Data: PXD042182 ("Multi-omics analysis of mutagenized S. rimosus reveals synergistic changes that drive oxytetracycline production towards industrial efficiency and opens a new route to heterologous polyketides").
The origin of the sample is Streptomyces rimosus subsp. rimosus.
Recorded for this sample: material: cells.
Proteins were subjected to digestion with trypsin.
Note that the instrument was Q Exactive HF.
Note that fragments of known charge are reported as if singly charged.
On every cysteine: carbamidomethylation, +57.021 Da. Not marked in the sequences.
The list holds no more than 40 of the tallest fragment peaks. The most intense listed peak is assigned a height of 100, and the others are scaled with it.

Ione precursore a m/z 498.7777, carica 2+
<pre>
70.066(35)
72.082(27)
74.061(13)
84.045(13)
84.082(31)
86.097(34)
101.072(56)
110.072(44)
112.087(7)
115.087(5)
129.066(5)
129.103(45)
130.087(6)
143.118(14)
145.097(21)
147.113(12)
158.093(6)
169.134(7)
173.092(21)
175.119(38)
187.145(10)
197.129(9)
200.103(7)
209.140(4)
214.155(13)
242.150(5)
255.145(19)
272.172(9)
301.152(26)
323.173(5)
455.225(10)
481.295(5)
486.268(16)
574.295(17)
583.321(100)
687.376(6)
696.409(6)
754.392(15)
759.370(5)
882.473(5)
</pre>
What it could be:
* TAQIPPQNK (prob. 99%)
Modified residues: none | Calculated monoisotopic mass: 995.5400 Da | Matched intensity: 60% | Cleavages seen: 5 of 8 | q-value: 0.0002 | Taxon: Streptomyces rimosus | Residues whose order the peaks leave open: T1-A2, P6-N8
Peaks accounted for:
<pre>
70.066(35) immonium P
72.082(27) ?
74.061(13) a1
84.045(13) immonium Q-NH3
84.082(31) immonium K-NH3
86.097(34) immonium L/I
101.072(56) immonium Q
110.072(44) ?
112.087(7) ?
115.087(5) ?
129.066(5) ?
129.103(45) y1-H2O
130.087(6) y1-NH3
143.118(14) ?
145.097(21) a2
147.113(12) y1
158.093(6) ?
169.134(7) ?
173.092(21) b2
175.119(38) ?
187.145(10) ?
197.129(9) ?
200.103(7) ?
209.140(4) ?
214.155(13) ?
242.150(5) ?
255.145(19) ?
272.172(9) ?
301.152(26) b3
323.173(5) internal PPQ
455.225(10) ?
481.295(5) ?
486.268(16) y4
574.295(17) ?
583.321(100) y5
687.376(6) ?
696.409(6) y6
754.392(15) ?
759.370(5) ?
882.473(5) ?
</pre>